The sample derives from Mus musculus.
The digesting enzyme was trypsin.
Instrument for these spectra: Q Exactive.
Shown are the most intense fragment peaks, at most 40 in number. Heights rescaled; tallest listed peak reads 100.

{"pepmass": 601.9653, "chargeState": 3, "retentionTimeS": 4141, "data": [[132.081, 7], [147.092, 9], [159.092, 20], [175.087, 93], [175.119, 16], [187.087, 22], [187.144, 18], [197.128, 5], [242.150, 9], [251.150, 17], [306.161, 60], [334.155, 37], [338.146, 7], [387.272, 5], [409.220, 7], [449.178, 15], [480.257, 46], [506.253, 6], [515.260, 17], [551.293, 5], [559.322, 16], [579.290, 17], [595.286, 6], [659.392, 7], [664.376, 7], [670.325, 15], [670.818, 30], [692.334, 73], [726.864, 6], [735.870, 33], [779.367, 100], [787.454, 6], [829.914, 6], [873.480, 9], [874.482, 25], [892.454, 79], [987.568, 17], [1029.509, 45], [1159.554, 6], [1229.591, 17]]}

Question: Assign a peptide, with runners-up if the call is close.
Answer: FWLQAEHLSPDASFR
Probability correct: 99%

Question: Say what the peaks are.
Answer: imm. W at 159.092, y1 at 175.119, internal LQ at 242.150, internal HL at 251.150, a2 at 306.161, b2 at 334.155, internal AEH at 338.146, y3 at 409.220, y4 at 480.257, y9-H2O 2+ at 506.253, y9 2+ at 515.260, y5 at 595.286, y12-H2O 2+ at 670.325, y12-NH3 2+ at 670.818, y6 at 692.334, y13-H2O 2+ at 726.864, y13 2+ at 735.870, y7 at 779.367, y8 at 892.454, y9 at 1029.509, y11 at 1229.591